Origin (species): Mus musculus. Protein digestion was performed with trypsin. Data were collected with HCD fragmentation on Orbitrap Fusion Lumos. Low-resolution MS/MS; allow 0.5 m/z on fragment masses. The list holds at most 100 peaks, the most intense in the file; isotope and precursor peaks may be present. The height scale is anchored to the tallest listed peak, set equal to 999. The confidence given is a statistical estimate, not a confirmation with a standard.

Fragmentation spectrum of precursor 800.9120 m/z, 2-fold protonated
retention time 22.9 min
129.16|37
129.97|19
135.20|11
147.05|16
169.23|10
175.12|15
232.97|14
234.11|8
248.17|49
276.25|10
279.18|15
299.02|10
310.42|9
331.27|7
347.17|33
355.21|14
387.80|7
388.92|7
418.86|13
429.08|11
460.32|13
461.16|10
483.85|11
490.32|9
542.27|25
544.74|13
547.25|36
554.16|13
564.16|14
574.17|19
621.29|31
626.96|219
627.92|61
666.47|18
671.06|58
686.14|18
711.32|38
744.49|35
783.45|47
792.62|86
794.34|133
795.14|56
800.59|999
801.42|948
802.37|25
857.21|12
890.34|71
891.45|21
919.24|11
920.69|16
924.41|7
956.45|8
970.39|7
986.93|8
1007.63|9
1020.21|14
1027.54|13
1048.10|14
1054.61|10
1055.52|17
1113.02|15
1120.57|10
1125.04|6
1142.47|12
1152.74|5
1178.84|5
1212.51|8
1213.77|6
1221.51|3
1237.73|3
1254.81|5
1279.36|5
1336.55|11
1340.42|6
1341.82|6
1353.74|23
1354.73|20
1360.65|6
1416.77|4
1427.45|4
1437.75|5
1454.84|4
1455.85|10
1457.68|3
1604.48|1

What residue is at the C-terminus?
K, that is, lysine.

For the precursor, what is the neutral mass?
1599.809 Da, calculated as (m/z − 1.00728) × 2.

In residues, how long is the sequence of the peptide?
A total of 14 residues.

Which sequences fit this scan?
IFKANHPMDAEVTK
Certainty: high, 99%
Alternative assignments: none found

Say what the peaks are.
y1-18	129.16
y1	147.05
y2	248.17
y3	347.17
b4	460.32
y5	547.25
b5	574.17
y12^2+	671.06
b6	711.32
y13^2+	744.49
y8	890.34
y8 iso1	891.45
y9	1027.54
b9	1054.61
y11	1212.51
b12-17	1336.55
b12	1353.74
b12 iso1	1354.73
b13-17	1437.75

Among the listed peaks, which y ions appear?
y1, y2, y3, y5, y8, y9, y11, y12 and y13.

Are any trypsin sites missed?
Uncut after K3; total 1.

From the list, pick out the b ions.
b4, b5, b6, b9 and b12.

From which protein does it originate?
AP-2 complex subunit alpha-1 (Ap2a1, P17426), residues 892 to 905.